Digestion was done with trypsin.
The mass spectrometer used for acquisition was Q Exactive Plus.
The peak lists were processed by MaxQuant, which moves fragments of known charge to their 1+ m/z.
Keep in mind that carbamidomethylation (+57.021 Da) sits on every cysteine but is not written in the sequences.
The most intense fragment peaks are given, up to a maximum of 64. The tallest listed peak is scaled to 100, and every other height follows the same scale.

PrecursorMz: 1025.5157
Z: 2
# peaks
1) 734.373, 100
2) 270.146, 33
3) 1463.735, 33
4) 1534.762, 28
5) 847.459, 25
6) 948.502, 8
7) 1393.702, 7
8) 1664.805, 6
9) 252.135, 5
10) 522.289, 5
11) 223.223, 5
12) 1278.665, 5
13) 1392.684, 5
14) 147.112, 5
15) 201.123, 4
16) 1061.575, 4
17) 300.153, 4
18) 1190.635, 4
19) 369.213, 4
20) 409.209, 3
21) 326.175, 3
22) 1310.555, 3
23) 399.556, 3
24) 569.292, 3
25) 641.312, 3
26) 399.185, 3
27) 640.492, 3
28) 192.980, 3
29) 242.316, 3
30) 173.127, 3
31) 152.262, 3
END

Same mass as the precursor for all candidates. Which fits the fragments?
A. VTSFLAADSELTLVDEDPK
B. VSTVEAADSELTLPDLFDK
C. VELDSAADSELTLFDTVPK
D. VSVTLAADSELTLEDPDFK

Answer: B
b and y ions matched: 2 for A, 11 for B, 1 for C and 2 for D.

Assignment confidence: 99%
Assigned peaks:
y6	734.373
b3-H2O	270.146
y13	1463.735
y14	1534.762
y7	847.459
y8	948.502
y4	522.289
y12	1392.684
y1	147.112
internal TV	201.123
y9	1061.575
internal VEA	300.153
y10	1190.635
b4-H2O	369.213
y3	409.209
b6-H2O	569.292
internal TV-CO	173.127